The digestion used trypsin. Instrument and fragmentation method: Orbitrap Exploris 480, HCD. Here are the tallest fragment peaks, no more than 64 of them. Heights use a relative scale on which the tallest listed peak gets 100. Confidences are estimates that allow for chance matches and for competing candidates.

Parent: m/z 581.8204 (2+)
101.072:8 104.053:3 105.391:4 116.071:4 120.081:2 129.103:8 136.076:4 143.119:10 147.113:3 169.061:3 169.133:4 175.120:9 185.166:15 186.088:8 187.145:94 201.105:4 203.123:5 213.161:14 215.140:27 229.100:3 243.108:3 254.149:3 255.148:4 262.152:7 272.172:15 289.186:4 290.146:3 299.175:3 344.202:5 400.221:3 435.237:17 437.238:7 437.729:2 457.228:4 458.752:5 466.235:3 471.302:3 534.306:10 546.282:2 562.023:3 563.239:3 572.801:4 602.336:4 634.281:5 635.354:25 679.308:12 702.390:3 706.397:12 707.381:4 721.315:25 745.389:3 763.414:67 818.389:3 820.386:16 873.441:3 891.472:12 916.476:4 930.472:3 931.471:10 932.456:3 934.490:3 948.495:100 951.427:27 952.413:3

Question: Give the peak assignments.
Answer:
101.072: imm(Q)
136.076: imm(Y)
175.120: y1
186.088: internal GQ
187.145: a2
215.140: b2
243.108: internal GQG
254.149: b3-H2O
255.148: y2-NH3
272.172: y2
299.175: internal LGQ
400.221: b4
435.237: y3
437.238: y8-H2O^2
437.729: y8-NH3^2
466.235: y9-NH3^2
534.306: y4
635.354: y5
706.397: y6
763.414: y7
931.471: y9-NH3
948.495: y9

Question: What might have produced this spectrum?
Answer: TLGQGATVYPR
Match confidence: secure, 99%
Another precursor seems to contribute: VIMVSAADDSR (2+), giving b2 213.161, y2 262.152, b3 344.202, y6 634.281, y7 721.315, y8 820.386, y9 951.427